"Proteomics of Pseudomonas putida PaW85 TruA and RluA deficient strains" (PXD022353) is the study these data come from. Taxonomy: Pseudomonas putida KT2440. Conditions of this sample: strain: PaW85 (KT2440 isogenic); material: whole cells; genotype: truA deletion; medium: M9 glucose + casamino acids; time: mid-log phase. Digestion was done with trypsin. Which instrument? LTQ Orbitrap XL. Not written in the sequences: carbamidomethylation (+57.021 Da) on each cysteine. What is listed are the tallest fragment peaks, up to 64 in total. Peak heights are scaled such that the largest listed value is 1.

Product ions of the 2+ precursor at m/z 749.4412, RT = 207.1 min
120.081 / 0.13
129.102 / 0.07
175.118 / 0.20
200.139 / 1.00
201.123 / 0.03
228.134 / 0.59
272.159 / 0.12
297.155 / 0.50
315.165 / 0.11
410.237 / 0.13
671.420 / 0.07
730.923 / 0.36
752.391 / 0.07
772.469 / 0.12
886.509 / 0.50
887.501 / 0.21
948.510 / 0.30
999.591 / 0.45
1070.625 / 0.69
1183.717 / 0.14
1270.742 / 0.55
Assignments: 175.118 (y1) | 200.139 (a2) | 201.123 (internal IS) | 228.134 (b2) | 272.159 (internal SIA) | 297.155 (b3-H2O) | 315.165 (b3) | 410.237 (b4-H2O) | 671.420 (y6) | 772.469 (y7) | 886.509 (y8) | 999.591 (y9) | 1070.625 (y10) | 1183.717 (y11) | 1270.742 (y12)
What it could be:
1) NISIALNTAQALLR (0.99)
Modified residues: none | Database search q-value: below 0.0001 | Source protein: Response regulator/TPR domain protein (PP_0768, Q88PT0) | Taxon: Pseudomonas putida | Precursor neutral mass: 1496.868 Da